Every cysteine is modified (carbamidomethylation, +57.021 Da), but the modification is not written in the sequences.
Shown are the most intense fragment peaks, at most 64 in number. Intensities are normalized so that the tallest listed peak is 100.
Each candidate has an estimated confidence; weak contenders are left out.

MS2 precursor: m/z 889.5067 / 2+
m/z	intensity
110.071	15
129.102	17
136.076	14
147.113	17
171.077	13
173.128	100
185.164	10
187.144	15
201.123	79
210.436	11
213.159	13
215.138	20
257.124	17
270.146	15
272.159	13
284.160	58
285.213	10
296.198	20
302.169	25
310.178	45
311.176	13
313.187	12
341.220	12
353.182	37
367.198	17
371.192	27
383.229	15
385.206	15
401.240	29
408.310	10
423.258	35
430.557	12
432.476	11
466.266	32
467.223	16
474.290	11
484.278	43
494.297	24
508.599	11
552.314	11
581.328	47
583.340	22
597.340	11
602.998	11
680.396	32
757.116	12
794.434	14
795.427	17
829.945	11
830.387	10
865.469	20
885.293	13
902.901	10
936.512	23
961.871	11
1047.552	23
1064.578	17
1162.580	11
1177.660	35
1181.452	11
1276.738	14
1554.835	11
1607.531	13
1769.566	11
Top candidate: TVSTLVIQAANVSALYK
Confidence in the match: 0.98
Precursor mass error: +0.2 ppm
Matched intensity: 67%
Backbone bonds with an ion: 13 of 16
Neutral mass: 1776.999 Da
Annotated peaks: 129.102 y1-H2O | 136.076 immonium Y | 147.113 y1 | 173.128 a2 | 185.164 internal LV-CO | 187.144 internal TL-CO | 201.123 b2 | 213.159 internal LV | 215.138 internal TL | 257.124 internal AAN | 270.146 b3-H2O | 272.159 internal SAL | 284.160 internal STL-H2O | 302.169 internal STL | 310.178 y2 | 313.187 internal IQA | 341.220 internal VIQ | 371.192 b4-H2O | 401.240 internal VSTL | 423.258 y3 | 484.278 b5-H2O | 494.297 y4 | 581.328 y5 | 583.340 b6-H2O | 680.396 y6 | 794.434 y7 | 865.469 y8 | 936.512 y9 | 1047.552 y10-NH3 | 1064.578 y10 | 1177.660 y11 | 1276.738 y12

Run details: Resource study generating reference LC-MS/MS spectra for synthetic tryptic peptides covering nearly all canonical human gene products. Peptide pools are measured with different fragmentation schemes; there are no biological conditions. Experimental condition: run type: standard. Ion dissociation was performed by HCD. The sample consists of synthetic peptides.